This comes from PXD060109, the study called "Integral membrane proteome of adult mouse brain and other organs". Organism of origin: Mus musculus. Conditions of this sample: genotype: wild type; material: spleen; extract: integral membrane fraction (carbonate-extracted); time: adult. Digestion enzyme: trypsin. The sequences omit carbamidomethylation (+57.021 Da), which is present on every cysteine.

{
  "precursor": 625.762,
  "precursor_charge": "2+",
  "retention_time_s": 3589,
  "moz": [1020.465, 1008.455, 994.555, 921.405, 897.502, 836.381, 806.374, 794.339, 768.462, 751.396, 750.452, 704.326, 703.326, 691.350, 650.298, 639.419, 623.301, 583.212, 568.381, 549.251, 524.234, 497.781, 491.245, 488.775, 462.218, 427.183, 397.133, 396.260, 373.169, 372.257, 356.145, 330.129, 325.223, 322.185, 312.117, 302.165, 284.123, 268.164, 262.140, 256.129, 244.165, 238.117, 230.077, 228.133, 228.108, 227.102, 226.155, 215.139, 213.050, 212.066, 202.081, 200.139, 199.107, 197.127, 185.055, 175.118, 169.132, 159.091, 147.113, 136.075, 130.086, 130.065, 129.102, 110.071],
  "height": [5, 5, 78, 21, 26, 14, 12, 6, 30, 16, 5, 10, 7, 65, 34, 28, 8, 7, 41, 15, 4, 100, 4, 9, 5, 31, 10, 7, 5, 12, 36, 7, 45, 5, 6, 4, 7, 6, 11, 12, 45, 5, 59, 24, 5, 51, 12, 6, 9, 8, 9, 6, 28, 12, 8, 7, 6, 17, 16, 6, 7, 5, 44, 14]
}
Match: [Gln->pyro-Glu]-QDSTWTSAEDK
Confidence: strong, 90%
Modified residues: cyclisation to pyroglutamate on the N-terminus
Elemental formula: C52H75N13O23
Monoisotopic mass: 1249.5099 Da
Measured neutral mass: 1249.509 Da
Stretches of unproven order: Q1-T4, A8-E9
Assignments: 129.102 y1-H2O, 130.086 y1-NH3, 147.113 y1, 159.091 immonium W, 262.140 y2, 373.169 y3-H2O, 397.133 b4-H2O, 462.218 y4, 549.251 y5, 583.212 b5-H2O, 650.298 y6, 836.381 y7